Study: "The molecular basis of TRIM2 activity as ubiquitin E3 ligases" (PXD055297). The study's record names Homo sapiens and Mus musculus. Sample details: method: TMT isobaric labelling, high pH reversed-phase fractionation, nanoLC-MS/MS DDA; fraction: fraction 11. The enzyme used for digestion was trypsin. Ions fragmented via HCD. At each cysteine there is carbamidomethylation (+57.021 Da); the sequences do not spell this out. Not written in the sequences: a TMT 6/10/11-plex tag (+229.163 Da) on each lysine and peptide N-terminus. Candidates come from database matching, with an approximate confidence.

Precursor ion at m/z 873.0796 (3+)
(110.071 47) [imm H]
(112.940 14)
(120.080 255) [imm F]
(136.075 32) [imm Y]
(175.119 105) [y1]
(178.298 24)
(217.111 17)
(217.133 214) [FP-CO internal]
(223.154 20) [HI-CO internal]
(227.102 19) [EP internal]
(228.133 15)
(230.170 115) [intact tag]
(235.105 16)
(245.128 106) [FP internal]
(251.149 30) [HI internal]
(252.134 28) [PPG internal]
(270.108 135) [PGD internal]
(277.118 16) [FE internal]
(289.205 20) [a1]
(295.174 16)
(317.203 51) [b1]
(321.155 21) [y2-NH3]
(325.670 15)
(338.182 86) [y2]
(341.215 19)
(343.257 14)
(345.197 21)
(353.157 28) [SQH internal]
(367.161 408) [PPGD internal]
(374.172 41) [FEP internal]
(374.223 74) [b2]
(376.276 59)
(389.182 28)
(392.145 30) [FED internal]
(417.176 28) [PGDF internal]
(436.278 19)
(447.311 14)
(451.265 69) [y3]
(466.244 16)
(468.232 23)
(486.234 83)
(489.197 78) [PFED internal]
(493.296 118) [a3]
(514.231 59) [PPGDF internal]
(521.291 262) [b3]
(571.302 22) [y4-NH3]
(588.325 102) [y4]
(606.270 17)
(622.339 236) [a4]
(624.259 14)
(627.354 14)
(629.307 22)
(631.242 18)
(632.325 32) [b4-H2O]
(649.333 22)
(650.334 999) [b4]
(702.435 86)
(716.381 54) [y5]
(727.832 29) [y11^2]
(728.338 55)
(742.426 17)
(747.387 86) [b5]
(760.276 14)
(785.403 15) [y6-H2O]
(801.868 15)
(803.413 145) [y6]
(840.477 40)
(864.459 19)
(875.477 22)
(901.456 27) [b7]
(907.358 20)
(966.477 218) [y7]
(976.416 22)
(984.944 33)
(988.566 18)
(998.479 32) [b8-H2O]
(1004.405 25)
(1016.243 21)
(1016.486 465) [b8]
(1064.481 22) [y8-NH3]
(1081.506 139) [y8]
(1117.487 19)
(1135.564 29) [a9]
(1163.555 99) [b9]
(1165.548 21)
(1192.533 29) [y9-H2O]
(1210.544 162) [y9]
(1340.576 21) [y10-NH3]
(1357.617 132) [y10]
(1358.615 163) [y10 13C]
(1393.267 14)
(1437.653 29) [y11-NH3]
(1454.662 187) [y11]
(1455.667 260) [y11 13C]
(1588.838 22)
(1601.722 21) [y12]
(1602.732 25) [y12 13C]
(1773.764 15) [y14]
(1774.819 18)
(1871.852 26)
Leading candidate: SGFEPPGDFPFEDYSQHIYR
Match confidence: 0.99
Chemical formula: C119[13C]4H166N27[15N]O36
Calculated monoisotopic mass: 2616.2124 Da
Precursor error: +1.7 ppm
Explained intensity: 86%
Bond coverage: 19 of 19